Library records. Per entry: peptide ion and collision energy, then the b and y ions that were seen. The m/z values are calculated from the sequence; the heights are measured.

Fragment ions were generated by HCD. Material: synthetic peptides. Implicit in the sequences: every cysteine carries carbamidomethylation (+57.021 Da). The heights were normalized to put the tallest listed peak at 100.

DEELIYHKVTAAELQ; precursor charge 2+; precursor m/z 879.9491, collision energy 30
-----
147.076(38) "y1"
245.077(55) "b2"
260.160(12) "y2"
374.119(100) "b3"
389.203(3) "y3"
487.203(76) "b4"
600.288(19) "b5"
614.814(6) "b10++"
650.333(7) "b11++"
685.851(7) "b12++"
750.372(37) "b13++"
763.351(16) "b6"
806.914(28) "b14++"
996.547(10) "y9"
1127.573(32) "b9"
1159.611(11) "y10"
1228.621(11) "b10"
1272.695(6) "y11"
1299.658(9) "b11"
1370.695(10) "b12"
1499.738(13) "b13"
-----

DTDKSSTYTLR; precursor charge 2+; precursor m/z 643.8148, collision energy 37
-----
175.119(14) "y1"
217.082(6) "b2"
288.203(3) "y2"
389.251(5) "y3"
478.264(6) "y8++"
535.777(3) "y9++"
547.236(3) "b5"
552.314(8) "y4"
586.301(2) "y10++"
653.362(12) "y5"
740.394(42) "y6"
827.426(100) "y7"
955.521(14) "y8"
1070.548(12) "y9"
-----

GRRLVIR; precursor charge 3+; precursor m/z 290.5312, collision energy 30
-----
175.119(83) "y1"
185.619(32) "b3++"
214.130(10) "b2"
242.161(10) "b4++"
288.203(100) "y2"
291.695(20) "b5++"
328.732(19) "y5++"
370.231(4) "b3"
387.271(67) "y3"
500.355(21) "y4"
-----